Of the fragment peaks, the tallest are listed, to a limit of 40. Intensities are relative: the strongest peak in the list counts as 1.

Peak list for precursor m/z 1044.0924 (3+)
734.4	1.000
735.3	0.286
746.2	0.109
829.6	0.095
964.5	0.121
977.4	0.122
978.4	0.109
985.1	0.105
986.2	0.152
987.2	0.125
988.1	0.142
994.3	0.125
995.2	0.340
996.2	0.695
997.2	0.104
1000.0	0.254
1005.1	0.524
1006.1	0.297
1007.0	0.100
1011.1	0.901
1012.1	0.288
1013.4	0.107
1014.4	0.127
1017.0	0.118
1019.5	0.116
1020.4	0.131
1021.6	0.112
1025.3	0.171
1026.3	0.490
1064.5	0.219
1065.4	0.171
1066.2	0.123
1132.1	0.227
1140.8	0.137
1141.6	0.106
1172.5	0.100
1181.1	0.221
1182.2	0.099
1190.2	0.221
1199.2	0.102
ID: unassigned
Observed mass: 3129.255 Da

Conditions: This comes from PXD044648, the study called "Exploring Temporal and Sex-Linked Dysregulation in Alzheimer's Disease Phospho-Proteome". Derived from Mus musculus. The sample: material: hippocampus; time: 9 months of age; extract: TiO2-enriched phosphopeptides. Protein cleavage by trypsin. Which instrument and fragmentation? LTQ Orbitrap Elite and CID. Fragments were measured at unit resolution, so match them within 0.5 m/z.